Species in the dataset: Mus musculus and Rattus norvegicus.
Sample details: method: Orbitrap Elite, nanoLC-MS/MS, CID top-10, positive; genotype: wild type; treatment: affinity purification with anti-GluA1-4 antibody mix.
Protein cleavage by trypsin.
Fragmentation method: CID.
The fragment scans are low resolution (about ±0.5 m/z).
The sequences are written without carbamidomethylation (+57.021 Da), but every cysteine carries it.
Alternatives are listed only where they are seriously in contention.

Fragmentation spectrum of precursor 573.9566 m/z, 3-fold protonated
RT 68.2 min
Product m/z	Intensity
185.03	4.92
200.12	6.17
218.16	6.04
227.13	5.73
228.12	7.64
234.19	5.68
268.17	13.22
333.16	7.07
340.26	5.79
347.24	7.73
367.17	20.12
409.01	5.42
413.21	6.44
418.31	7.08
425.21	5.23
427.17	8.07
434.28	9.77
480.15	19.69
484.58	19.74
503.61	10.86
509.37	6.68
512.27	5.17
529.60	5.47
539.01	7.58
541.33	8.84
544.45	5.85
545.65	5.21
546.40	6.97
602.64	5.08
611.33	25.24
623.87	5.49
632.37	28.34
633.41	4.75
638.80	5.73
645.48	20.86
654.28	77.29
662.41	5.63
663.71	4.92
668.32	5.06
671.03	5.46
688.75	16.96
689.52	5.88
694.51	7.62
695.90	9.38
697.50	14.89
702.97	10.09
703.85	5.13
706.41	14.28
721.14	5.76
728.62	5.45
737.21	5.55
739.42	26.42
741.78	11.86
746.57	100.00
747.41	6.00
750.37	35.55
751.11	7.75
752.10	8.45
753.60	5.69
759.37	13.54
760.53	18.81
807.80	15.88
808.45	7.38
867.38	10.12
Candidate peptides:
1. ALT[+27.9949]VPELTQQMFDAK | 55%
2. [+27.9949]-ALTVPELTQQMFDAK | 20%
3. ALTVPELT[+27.9949]QQMFDAK | 5%
The doubt is over which residue is modified.
Precursor neutral mass: 1718.848 Da
Assigned peaks (best match): y11^2 (654.28) | y6 (739.42) | y5 (611.33) | y11-H2O^2 (645.48) | y8^2 (484.58) | y4 (480.15) | y13-H2O^2 (759.37) | y7 (867.38) | y7^2 (434.28) | y9^2 (541.33) | b13^2 (752.10) | b8^2 (427.17) | y3 (333.16) | b4 (413.21) | y2-H2O (200.12) | y2 (218.16) | b2 (185.03)